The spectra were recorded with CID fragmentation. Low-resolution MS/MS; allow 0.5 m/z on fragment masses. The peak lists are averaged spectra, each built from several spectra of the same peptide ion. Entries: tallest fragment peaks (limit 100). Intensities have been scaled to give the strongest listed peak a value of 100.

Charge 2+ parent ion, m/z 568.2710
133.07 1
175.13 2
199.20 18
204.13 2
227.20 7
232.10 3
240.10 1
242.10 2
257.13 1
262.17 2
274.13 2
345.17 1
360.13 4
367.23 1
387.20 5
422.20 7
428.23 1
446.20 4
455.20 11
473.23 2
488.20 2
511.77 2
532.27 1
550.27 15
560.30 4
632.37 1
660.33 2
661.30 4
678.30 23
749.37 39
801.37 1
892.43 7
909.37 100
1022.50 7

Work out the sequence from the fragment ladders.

In neutral form, the 2+ precursor at m/z 568.2710 has a mass of 1134.527 Da.

From the C-terminus, the y series, with water plus one proton (19.018) as its origin:
y1 175.13: +156.11 = R
y2 262.17: +87.04 = S
y(n) 422.20: +160.03 = a gap (could be C + G, in either order)
y(n) 550.27: +128.07 = K/Q
y(n) 678.30: +128.03 = K/Q
y(n) 749.37: +71.07 = A
y(n) 909.37: +160.00 = a gap (could be C + G, in either order)
y(n) 1022.50: +113.13 = L/I
Going from the last y ion to the whole peptide (MH+): 113.03 = L/I

Reading from the N-terminal end, the b series starts at a proton (1.007):
b2 227.20: +226.19 = a gap (could be E + P, or L/I + L/I, in either order)
b(n) 387.20: +160.00 = a gap (could be C + G, in either order)

The steps fix LL[160.00]A(K/Q)(K/Q)[160.03]SR, where a mass stands for residues that they leave open. Read L as L or I.

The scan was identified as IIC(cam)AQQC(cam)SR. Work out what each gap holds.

- C(cam): calculated 160.031, observed 160.00
- C(cam): calculated 160.031, observed 160.03
Total: 1134.527 Da calculated, 1134.527 Da from the precursor.

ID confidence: near certain
Explained peaks: 175.13 y(1) | 199.20 a(2) | 227.20 b(2) | 262.17 y(2) | 387.20 b(3) | 422.20 y(3) | 446.20 y(7)-H2O²⁺ | 455.20 y(7)²⁺ | 511.77 y(8)²⁺ | 532.27 y(4)-H2O | 550.27 y(4) | 660.33 y(5)-H2O | 661.30 y(5)-NH3 | 678.30 y(5) | 749.37 y(6) | 892.43 y(7)-NH3 | 909.37 y(7) | 1022.50 y(8)